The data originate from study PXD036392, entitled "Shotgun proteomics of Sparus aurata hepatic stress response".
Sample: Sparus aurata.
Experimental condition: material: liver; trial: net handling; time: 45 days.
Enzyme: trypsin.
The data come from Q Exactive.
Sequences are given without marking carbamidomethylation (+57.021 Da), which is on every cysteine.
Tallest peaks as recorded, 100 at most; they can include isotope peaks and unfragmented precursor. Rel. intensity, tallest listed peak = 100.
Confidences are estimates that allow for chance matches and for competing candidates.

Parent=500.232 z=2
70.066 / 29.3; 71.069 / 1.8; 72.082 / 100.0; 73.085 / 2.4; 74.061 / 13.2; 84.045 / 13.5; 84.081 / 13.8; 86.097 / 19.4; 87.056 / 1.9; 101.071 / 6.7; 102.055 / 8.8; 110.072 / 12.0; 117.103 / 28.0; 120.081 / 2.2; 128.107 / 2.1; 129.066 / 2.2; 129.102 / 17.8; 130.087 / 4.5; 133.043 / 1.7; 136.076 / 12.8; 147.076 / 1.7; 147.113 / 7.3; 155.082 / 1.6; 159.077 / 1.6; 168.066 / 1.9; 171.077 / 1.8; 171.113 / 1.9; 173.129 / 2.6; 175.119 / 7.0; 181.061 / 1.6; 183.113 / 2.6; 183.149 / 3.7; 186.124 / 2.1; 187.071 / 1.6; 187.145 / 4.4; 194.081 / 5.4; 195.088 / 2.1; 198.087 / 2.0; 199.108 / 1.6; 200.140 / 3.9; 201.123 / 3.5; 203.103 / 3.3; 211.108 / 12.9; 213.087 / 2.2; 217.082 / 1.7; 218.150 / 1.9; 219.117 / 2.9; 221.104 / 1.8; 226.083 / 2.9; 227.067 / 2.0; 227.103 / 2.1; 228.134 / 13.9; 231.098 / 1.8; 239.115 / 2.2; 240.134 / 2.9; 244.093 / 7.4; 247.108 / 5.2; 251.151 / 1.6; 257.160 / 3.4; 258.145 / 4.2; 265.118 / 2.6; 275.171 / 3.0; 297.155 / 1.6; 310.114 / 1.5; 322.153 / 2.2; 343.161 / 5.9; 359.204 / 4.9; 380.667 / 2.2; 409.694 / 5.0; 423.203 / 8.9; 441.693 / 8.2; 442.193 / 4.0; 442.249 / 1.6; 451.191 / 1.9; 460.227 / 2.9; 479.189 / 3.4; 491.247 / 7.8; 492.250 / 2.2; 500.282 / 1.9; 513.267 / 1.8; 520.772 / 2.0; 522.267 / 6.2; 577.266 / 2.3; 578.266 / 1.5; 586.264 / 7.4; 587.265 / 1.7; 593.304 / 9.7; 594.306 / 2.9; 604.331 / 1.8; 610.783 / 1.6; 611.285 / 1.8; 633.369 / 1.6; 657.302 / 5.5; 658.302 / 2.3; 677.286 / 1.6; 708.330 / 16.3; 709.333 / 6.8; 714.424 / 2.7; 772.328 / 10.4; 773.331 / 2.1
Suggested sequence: VQDAYTM[+15.9949]R (high)
PTMs: oxidation on M7 | Molecular formula: C41H66N12O15S | Theoretical neutral mass: 998.4491 Da | Bond coverage: 6 of 7 | Measured neutral mass: 998.449 Da | Order not shown by the fragments: V1-Q2
Ions assigned:
175.119,y1 +R
322.153,y2 +M[+15.9949]
423.203,y3 +T
586.264,y4 +Y
657.302,y5 +A
772.328,y6 +D
228.134,b2 +VQ
343.161,b3 +D
577.266,b5 +AY
359.204,y3-CH4SO
522.267,y4-CH4SO
593.304,y5-CH4SO
708.330,y6-CH4SO
441.693,y7-H2O^2+
211.108,b2-NH3
200.140,a2
72.082,Imm-V
74.061,Imm-T
84.045,Imm-Q-NH3
101.071,Imm-Q
136.076,Imm-Y
73.085,Imm-V 13C
442.193,y7-H2O^2+ 13C
578.266,b5 13C
587.265,y4 13C
594.306,y5-CH4SO 13C
658.302,y5 13C
709.333,y6-CH4SO 13C
773.331,y6 13C